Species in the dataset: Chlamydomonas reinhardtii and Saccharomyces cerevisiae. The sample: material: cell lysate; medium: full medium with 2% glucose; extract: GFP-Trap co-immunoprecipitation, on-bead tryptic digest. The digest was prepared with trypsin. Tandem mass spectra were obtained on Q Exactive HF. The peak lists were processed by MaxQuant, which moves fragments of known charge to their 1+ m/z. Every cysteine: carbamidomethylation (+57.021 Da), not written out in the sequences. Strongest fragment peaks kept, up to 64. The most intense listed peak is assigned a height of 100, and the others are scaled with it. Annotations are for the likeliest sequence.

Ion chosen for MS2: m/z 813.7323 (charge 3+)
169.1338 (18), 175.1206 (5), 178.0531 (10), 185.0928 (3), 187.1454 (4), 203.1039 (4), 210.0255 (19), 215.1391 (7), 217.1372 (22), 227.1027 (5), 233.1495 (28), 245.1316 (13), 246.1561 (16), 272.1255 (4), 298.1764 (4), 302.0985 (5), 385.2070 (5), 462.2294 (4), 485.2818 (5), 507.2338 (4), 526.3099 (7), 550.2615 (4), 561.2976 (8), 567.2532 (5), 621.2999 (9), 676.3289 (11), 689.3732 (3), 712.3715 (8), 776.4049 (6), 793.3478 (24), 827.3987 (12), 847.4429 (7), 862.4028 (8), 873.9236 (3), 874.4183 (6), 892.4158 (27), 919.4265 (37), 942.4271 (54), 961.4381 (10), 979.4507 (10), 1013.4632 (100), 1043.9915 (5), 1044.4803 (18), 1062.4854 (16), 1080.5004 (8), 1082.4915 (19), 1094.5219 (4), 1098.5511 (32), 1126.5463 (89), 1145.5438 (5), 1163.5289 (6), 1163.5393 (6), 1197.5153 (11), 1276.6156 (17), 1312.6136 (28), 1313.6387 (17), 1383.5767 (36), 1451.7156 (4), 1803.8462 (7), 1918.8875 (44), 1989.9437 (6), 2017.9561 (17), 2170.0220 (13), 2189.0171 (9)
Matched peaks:
| m/z | ion |
|---|---|
| 175.1206 | y1 |
| 712.3715 | y5 |
| 1145.5438 | y10 |
| 2170.0220 | y20 |
| 1163.5393 | y21 2+ |
| 462.2294 | b7 2+ |
| 676.3289 | b13 2+ |
| 1276.6156 | b12-H2O |
Best hit: LRWHAMQSAAAAGGGVM[Dioxidation]YQVFR (about even, 40%)
Neutral mass: 2438.175 Da